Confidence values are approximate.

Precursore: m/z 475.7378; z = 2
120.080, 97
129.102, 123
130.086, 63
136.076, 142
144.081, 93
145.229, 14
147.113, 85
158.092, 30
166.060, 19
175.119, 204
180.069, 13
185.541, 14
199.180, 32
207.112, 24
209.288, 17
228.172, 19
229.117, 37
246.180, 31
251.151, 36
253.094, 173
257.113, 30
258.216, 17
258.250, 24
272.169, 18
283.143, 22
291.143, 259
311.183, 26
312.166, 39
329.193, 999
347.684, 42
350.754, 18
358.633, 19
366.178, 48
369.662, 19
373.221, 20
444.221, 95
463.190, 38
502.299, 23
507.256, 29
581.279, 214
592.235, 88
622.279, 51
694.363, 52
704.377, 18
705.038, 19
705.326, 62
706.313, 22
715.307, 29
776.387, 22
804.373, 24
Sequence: [Formyl]-DIIHDPGR (0.85)
Mods: formylation on the N-terminus
Chemical formula: C40H63N13O14
Theoretical neutral mass: 949.4617 Da
Backbone bonds with an ion: 5 of 7
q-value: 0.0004
Residues whose order the peaks leave open: D1-I2, P6-G7
Peak annotations: {"y_1+": 175.119, "y_3+": 329.193, "y_4+": 444.221, "y_5+": 581.279, "y_5++": 291.143, "y_6+": 694.363, "y_6++": 347.684, "b_2+": 257.113, "b_4+": 507.256, "b_5+": 622.279, "y_1-NH3+": 158.092, "y_3-H2O+": 311.183, "y_3-NH3+": 312.166, "a_2+": 229.117, "int. IH": 251.151, "int. HD": 253.094, "int. IHD": 366.178}

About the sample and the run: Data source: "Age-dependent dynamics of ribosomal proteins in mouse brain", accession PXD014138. Sampled organism(s): Mus musculus. Proteolysis was carried out with trypsin. Instrument of acquisition: Orbitrap Fusion.